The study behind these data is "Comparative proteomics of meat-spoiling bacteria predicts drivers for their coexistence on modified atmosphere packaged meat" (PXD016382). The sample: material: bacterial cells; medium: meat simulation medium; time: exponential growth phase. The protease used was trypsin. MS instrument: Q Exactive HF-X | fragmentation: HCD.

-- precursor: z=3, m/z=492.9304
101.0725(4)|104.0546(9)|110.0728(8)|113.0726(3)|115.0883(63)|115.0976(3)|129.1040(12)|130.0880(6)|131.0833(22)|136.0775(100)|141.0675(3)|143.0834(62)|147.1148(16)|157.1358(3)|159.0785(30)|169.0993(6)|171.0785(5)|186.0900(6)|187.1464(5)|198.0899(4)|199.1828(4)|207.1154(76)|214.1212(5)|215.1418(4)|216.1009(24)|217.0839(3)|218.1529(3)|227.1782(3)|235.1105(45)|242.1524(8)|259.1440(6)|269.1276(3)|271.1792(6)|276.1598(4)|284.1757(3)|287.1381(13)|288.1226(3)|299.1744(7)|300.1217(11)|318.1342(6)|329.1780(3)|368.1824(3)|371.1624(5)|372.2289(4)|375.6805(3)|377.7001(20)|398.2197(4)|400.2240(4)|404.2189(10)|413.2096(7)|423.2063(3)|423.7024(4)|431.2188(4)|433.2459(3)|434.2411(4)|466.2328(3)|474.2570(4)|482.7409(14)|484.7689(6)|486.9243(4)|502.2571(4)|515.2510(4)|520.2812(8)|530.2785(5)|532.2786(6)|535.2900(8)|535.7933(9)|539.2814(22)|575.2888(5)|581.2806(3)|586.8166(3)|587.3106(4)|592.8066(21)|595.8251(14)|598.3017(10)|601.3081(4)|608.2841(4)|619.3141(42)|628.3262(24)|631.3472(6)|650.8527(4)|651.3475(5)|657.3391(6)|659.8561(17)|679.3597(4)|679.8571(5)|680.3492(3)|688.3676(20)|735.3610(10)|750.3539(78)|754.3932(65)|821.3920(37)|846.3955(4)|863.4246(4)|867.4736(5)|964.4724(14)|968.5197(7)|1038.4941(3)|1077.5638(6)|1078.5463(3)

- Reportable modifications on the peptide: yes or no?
  Nope.

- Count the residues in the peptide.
  14 residues.

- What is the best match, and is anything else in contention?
  TGGAILTQHAENHK
Posterior probability: 0.99

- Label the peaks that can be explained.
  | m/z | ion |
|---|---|
| 159.0785 | b2 |
| 216.1009 | b3 |
| 539.2814 | y9++ |
| 131.0833 | a2 |
| 688.3676 | y13++ |
| 659.8561 | y12++ |
| 147.1148 | y1 |
| 482.7409 | y8++ |
| 964.4724 | y8 |
| 595.8251 | y10++ |
| 287.1381 | b4 |
| 129.1040 | y1-H2O |
| 735.3610 | y6 |
| 598.3017 | y5 |
| 242.1524 | internal-GAI |
| 110.0728 | immonium H |
| 299.1744 | internal-GGAI |
| 130.0880 | y1-NH3 |
| 259.1440 | a4 |
| 631.3472 | y11++ |
| 1077.5638 | y9 |
| 186.0900 | internal-GGA |
| 651.3475 | y12-NH3++ |
| 679.8571 | y13-NH3++ |
| 530.2785 | y9-H2O++ |
| 101.0725 | immonium Q |
| 486.9243 | prec-H2O+++ |
| 846.3955 | y7-NH3 |
| 198.0899 | b3-H2O |
| 372.2289 | a5 |
| 679.3597 | y13-H2O++ |
| 863.4246 | y7 |
| 398.2197 | y3 |
| 587.3106 | y10-NH3++ |
| 400.2240 | b5 |
| 423.7024 | y7-NH3++ |
| 650.8527 | y12-H2O++ |
| 368.1824 | y6++ |
| 269.1276 | b4-H2O |
| 284.1757 | y2 |
| 141.0675 | b2-H2O |
| 423.2063 | y7-H2O++ |
| 586.8166 | y10-H2O++ |
| 581.2806 | y5-NH3 |

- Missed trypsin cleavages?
  None were missed.

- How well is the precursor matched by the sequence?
  Computed m/z 492.9233, giving +14.4 ppm error.